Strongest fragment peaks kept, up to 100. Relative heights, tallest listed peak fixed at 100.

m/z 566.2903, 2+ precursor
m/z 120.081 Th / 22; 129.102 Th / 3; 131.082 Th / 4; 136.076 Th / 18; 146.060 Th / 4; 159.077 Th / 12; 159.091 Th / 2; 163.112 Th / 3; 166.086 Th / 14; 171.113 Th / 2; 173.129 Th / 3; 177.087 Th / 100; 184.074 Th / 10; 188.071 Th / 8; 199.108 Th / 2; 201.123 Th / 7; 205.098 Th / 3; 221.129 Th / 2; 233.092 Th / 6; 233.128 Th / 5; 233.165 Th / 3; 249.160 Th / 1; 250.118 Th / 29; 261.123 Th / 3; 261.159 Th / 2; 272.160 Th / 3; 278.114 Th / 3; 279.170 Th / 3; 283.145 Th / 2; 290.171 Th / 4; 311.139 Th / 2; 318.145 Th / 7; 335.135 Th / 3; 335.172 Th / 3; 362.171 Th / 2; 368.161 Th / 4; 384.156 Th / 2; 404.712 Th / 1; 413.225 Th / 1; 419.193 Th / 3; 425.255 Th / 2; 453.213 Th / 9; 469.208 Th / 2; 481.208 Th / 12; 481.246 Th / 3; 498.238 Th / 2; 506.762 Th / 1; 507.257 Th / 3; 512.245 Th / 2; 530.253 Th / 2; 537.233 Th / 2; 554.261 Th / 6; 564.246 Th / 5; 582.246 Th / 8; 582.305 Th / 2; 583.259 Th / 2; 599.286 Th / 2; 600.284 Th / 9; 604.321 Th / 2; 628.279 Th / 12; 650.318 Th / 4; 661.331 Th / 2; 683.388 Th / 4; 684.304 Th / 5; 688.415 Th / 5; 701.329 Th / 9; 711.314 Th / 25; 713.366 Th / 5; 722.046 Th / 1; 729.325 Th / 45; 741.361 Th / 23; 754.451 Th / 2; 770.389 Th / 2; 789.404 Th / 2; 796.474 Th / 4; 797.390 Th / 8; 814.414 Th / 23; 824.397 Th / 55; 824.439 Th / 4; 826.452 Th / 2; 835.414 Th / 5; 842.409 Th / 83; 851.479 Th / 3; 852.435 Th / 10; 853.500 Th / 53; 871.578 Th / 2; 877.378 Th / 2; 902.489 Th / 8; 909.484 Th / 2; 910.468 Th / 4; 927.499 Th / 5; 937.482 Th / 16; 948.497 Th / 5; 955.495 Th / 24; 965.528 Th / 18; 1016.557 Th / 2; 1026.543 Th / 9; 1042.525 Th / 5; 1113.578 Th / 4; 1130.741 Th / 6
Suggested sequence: TPYGYFLISA [firm, 99%]
Precursor error: +1.1 ppm | Intensity explained: 62% | Bonds covered: 7 of 9 | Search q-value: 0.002 | Observed mass: 1130.566 Da | Order not fixed by the main ion series: T1-P2, Y5-F6
Peak labels: 120.081: imm F, 136.076: imm Y, 159.077: y2-H2O, 171.113: a2, 173.129: internal IS-CO, 177.087: y2, 199.108: b2, 201.123: internal IS, 233.128: internal PY-CO, 233.165: internal FL-CO, 261.123: internal PY, 261.159: internal FL, 272.160: y3-H2O, 283.145: internal YF-CO, 290.171: y3, 311.139: internal YF, 318.145: internal PYG, 362.171: b3, 368.161: internal GYF, 384.156: internal YGY, 419.193: b4, 481.208: internal PYGY, 481.246: internal GYFL, 564.246: b5-H2O, 628.279: internal PYGYF, 701.329: a6, 711.314: b6-H2O, 729.325: b6, 741.361: internal PYGYFL, 814.414: a7, 824.397: b7-H2O, 842.409: b7, 927.499: a8, 937.482: b8-H2O, 955.495: b8, 1042.525: b9
Likely also present: NYGLRTFLF/2 at m/z 565.80, with 166.086: y1, 278.114: b2, 279.170: y2, 335.135: b3, 604.321: b5, 683.388: y5, 796.474: y6, 852.435: b7, 965.528: b8, 1016.557: y8

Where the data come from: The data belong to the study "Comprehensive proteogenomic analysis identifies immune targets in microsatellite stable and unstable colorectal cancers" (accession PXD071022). Taxon: Homo sapiens. Sample details: material: primary tumor tissue (colon); clinical group: colorectal adenocarcinoma; extract: HLA class I peptides (W6/32 immunoprecipitation). No enzymatic digestion preceded the measurement of these peptides. The instrument in this experiment was Orbitrap Ascend.